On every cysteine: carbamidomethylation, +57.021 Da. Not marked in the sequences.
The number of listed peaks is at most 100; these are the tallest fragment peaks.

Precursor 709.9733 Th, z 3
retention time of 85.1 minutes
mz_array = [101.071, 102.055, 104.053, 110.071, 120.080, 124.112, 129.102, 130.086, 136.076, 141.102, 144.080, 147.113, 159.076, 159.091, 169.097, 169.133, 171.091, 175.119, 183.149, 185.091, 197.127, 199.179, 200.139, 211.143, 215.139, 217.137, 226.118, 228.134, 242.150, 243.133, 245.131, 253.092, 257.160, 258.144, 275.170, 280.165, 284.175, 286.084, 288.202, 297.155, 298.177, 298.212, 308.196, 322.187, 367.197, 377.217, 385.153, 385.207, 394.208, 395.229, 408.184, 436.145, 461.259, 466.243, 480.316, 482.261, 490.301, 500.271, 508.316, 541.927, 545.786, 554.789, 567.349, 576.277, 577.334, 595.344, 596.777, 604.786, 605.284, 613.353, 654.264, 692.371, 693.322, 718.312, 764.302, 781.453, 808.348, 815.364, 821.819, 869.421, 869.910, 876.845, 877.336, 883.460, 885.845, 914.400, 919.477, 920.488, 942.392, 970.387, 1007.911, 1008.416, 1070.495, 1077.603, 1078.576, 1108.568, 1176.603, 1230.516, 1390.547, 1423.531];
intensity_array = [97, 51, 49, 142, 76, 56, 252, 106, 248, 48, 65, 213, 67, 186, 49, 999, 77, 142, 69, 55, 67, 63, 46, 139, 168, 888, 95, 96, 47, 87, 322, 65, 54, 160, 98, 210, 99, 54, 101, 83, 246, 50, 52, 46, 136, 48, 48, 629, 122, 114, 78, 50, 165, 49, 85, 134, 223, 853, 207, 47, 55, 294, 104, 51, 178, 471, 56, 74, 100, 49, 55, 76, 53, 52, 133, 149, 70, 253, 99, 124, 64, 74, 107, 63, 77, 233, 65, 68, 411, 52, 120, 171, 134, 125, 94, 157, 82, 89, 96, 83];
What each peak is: 147.113 [y(1)] | 275.170 [y(2)] | 576.277 [y(4)] | 914.400 [y(8)] | 1070.495 [y(10)] | 1230.516 [y(11)] | 1390.547 [y(12)] | 764.302 [y(13)++] | 821.819 [y(14)++] | 885.845 [y(15)++] | 942.392 [y(16)++] | 1007.911 [y(17)++] | 245.131 [b(2)] | 129.102 [y(1)-H2O] | 130.086 [y(1)-NH3] | 257.160 [y(2)-H2O] | 258.144 [y(2)-NH3] | 876.845 [y(15)-H2O++] | 877.336 [y(15)-NH3++] | 217.137 [a(2)] | 101.071 [Q immonium] | 104.053 [M immonium] | 110.071 [H immonium] | 159.091 [W immonium] | 1008.416 [y(17)++ isotope]
Candidate peptides:
1) LMLQDHCCGVN[-17.0265]GPSDWQK: 0.70

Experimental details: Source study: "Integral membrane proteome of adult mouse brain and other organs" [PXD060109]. The sample was prepared from Mus musculus. Sample details: genotype: wild type; material: bladder; extract: integral membrane fraction (carbonate-extracted); time: adult. Enzymatic digestion was performed using trypsin.